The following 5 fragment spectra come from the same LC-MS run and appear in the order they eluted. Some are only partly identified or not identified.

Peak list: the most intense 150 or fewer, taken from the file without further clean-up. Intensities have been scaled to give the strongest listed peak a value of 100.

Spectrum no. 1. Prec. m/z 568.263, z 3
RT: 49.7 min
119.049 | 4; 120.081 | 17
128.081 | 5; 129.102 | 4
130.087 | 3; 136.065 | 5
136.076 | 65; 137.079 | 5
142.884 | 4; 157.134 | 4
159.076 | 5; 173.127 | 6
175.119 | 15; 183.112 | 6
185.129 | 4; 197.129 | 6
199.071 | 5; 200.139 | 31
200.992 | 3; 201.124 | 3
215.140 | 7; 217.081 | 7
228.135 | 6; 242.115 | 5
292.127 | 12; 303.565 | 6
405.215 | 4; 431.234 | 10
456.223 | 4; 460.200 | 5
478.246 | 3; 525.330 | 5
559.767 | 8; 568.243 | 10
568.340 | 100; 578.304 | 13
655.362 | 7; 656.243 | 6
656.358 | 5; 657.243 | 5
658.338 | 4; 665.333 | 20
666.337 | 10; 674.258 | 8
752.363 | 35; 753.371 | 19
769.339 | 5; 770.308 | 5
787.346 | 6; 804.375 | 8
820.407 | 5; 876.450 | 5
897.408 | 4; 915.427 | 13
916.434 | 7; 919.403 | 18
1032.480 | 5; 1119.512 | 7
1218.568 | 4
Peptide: QASEEELYSSFQQR selected as M+1, probability 0.99
Modified residues: none
Calculated mass: 1700.7642 Da
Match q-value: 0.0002
Organism: Bos taurus
Stretches of unproven order: Q1-E6
Annotation: 136.076 Imm-Y, 752.363 y6, 665.333 y5, 753.371 y6+i, 120.081 Imm-F, 175.119 y1, 578.304 y4, 915.427 y7, 431.234 y3, 666.337 y5+i, 674.258 b6, 916.434 y7+i, 217.081 internal SE, 656.243 b6-H2O, 787.346 b7, 657.243 b6-H2O+i, 769.339 b7-H2O, 199.071 internal SE-H2O, 137.079 Imm-Y+i, 770.308 b7-NH3, 159.076 internal AS, 897.408 y7-H2O

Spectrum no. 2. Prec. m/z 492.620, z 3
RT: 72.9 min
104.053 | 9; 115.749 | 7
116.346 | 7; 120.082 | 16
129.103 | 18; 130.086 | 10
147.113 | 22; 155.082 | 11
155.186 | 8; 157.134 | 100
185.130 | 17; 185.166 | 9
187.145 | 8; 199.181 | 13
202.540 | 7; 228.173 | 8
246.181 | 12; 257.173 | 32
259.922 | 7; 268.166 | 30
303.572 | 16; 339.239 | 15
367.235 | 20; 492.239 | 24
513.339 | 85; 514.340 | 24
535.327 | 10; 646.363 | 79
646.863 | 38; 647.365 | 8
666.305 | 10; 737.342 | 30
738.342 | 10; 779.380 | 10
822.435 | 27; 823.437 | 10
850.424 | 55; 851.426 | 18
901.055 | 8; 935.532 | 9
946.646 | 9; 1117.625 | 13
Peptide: AISESGVALIPGLVK and a sodium ion in place of a proton (+21.982 Da), position not fixed by the fragments, probability 0.90
Organism: Bos taurus
Annotation: 157.134 a2, 513.339 y5, 646.363 y13^2, 850.424 b9, 646.863 y13^2+i, 257.173 y5^2, 268.166 internal IPG, 737.342 b8, 822.435 a9, 514.340 y5+i, 147.113 y1, 367.235 internal PGLV, 129.103 y1-H2O, 851.426 b9+i, 185.130 b2, 246.181 y2, 155.082 internal PG, 130.086 y1-NH3, 823.437 a9+i, 666.305 b7, 738.342 b8+i, 647.365 y13^2+2i

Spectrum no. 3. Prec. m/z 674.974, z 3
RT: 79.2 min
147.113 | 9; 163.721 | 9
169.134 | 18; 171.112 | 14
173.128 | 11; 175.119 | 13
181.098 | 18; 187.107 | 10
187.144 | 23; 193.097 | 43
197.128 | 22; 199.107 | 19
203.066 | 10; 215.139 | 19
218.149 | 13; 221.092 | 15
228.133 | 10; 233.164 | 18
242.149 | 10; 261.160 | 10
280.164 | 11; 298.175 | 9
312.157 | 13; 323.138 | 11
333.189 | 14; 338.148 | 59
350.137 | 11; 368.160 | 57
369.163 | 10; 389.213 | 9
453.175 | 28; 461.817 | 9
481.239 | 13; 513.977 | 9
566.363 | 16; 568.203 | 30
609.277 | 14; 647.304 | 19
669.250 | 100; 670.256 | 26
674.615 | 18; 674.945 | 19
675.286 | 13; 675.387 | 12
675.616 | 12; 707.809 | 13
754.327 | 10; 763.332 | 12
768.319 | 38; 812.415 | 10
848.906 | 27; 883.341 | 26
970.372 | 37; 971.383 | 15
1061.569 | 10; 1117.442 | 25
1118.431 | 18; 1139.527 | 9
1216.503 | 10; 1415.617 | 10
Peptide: GYFIQPTVFSDVTDDM[Dioxidation]R, probability 0.90
Modified residues: dioxidation on M16
Calculated mass: 2021.9041 Da
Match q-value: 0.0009
Organism: Bos taurus
Stretches of unproven order: G1-Y2, P6-T7
Annotation: 669.250 y5, 338.148 y2, 368.160 b3, 193.097 a2, 768.319 y6, 970.372 y8, 568.203 y4, 453.175 y3, 883.341 y7, 670.256 y5+i, 1117.442 y9, 199.107 internal PT, 647.304 internal PTVFSD, 233.164 internal FI-CO, 181.098 internal PT-H2O, 971.383 y8+i, 221.092 b2, 171.112 internal PT-CO, 707.809 y12^2, 481.239 b4, 175.119 y1, 763.332 y13-NH3^2, 280.164 internal PTV-H2O, 261.160 internal FI, 1216.503 y10, 242.149 internal IQ, 369.163 b3+i, 203.066 internal SD, 298.175 internal PTV

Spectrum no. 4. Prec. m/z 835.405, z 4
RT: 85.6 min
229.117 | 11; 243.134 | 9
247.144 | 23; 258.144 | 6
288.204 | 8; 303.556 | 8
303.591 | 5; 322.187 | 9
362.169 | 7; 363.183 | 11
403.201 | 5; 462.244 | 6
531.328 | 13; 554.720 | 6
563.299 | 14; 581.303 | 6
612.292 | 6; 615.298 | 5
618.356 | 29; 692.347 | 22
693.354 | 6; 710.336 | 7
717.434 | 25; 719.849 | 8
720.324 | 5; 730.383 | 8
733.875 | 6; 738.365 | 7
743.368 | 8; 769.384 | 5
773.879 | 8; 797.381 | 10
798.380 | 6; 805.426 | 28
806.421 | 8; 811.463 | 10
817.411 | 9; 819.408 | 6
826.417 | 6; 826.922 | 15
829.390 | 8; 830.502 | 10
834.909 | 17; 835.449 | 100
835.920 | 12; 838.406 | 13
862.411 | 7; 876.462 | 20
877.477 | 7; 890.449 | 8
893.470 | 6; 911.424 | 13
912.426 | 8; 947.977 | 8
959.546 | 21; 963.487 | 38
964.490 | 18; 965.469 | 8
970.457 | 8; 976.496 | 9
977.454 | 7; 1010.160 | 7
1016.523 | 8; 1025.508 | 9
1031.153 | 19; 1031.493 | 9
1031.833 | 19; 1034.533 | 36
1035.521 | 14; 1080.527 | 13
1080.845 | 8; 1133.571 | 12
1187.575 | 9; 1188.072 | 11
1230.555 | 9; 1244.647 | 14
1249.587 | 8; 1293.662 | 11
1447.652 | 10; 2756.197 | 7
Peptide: VFDSGVM[Oxidation]VIELQSHKEEEMVASALETVSEK selected as M+1, probability 0.65; alternatively VFDSGVM[Oxidation]VIELQ[Deamidated]SHKEEEMVASALETVSEK, probability 0.15; alternatively VFDSGVMVIELQSHKEEEM[Oxidation]VASALETVSEK selected as M+1, probability 0.05
Organism: Bos taurus
Annotation, assuming the first: 963.487 y9, 1034.533 y10, 805.426 y7, 247.144 b2, 692.347 y6, 876.462 y8, 1031.833 y28^3+2i, 1031.153 y28^3, 964.490 y9+i, 563.299 y5, 363.183 y3, 1188.072 y21^2+i, 1293.662 y23^2, 1031.493 y28^3+i, 1187.575 y21^2, 1016.523 y10-H2O, 890.449 y16^2, 362.169 b3, 693.354 y6+i, 462.244 y4, 258.144 y2-H2O, 403.201 internal GVM[Oxidation]V

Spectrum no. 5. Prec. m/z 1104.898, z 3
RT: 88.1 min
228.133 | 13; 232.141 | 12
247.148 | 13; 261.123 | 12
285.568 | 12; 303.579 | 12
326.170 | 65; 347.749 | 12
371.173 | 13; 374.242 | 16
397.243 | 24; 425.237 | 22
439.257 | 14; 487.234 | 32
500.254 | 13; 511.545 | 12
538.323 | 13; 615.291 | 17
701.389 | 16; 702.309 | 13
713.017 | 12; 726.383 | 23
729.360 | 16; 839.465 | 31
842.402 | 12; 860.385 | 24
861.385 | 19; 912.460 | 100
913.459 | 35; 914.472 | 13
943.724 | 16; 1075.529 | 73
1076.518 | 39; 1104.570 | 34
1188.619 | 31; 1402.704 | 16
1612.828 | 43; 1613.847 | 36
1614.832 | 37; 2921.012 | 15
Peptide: AAMAAAQSGTPGPVFVELPLDVLYPYFMVQK selected as M+2, probability 0.90
Modified residues: none
Calculated mass: 3309.6818 Da
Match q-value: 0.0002
Organism: Bos taurus
Stretches of unproven order: A1-A6, S8-T10, P11-L18, P19-L20, D21-V22, P25-M28, V29-K31
Annotation: 912.460 y7, 1075.529 y8, 326.170 internal PLD, 1612.828 y13, 913.459 y7+i, 487.234 b6, 1188.619 y9, 860.385 b10, 425.237 internal PLDV, 861.385 b10+i, 615.291 b7, 374.242 y3, 701.389 internal PLDVLY, 1402.704 y11, 439.257 internal VELP, 228.133 internal VQ, 538.323 internal PLDVL, 261.123 internal YP

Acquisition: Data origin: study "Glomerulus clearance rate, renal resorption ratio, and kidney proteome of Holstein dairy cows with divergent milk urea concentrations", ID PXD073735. The material is from Bos taurus. Experimental condition: strain: German Holstein; material: kidney cortex and medulla; medium: total mixed ration, 15% crude protein. Enzyme used for proteolysis: trypsin. Data were collected on Q Exactive HF.